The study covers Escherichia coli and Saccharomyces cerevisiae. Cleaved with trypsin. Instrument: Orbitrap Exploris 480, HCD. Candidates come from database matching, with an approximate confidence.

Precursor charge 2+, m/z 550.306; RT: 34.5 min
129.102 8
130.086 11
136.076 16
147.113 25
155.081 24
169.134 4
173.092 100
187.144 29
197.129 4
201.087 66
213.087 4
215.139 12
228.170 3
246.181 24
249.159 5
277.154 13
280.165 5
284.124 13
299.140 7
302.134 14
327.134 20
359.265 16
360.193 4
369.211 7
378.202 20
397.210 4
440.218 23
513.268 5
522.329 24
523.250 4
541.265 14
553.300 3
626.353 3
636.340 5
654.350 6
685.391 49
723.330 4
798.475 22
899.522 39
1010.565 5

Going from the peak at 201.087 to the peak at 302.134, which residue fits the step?
Observed 101.047, residue mass 101.048, matched to threonine (T).

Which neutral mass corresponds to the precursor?
The calculation (m/z − 1.00728) × 2 returns 1098.597 Da.

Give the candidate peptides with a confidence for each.
  AETLYYIVK | 99%

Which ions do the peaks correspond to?
173.092 = a2+; 201.087 = b2+; 685.391 = y5+; 899.522 = y7+; 187.144 = int TL-CO; 147.113 = y1+; 246.181 = y2+; 522.329 = y4+; 440.218 = int LYY; 798.475 = y6+; 378.202 = int TLY; 327.134 = int YY; 136.076 = Imm-Y; 359.265 = y3+; 541.265 = int TLYY; 302.134 = b3+; 277.154 = int LY; 284.124 = b3-H2O+; 215.139 = int TL; 130.086 = y1-NH3+; 129.102 = y1-H2O+; 299.140 = int YY-CO; 249.159 = int LY-CO; 197.129 = int TL-H2O; 723.330 = b6-H2O+; 360.193 = int TLY-H2O; 397.210 = b4-H2O+; 228.170 = y2-H2O+; 553.300 = int LYYI

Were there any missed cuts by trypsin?
It has none.